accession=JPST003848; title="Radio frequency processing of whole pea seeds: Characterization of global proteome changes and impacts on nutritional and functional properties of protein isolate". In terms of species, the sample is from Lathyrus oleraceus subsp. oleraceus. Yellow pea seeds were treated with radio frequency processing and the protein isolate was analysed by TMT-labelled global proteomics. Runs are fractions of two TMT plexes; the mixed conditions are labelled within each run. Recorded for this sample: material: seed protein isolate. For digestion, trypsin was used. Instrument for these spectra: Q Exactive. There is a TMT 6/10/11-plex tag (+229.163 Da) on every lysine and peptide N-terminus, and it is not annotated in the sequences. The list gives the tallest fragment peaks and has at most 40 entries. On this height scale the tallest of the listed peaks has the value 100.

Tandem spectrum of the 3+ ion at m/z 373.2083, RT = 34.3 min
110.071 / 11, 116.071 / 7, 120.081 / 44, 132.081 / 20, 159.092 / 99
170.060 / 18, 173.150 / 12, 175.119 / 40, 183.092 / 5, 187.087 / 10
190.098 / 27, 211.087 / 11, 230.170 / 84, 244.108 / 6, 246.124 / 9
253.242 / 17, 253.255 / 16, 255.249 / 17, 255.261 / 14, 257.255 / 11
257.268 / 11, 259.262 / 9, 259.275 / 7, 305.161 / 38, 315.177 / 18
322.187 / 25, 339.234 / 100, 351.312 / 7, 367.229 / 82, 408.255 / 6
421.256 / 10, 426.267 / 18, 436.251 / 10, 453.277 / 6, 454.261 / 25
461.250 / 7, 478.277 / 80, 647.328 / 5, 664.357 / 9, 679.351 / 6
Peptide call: HSWGVFR
ID confidence: 99%
Molecular formula: C50[13C]4H77N14[15N]O11
Theoretical neutral mass: 1116.6032 Da
Order not fixed by the main ion series: none
Fragment matches: 110.071 is imm H | 120.081 is imm F | 159.092 is imm W | 175.119 is y1 | 230.170 is whole tag | 244.108 is internal WG | 305.161 is y2-NH3 | 322.187 is y2 | 339.234 is a1 | 367.229 is b1 | 421.256 is y3 | 426.267 is a2 | 436.251 is b2-H2O | 454.261 is b2 | 461.250 is y4-NH3 | 478.277 is y4 | 647.328 is y5-NH3 | 664.357 is y5 | 679.351 is b4-H2O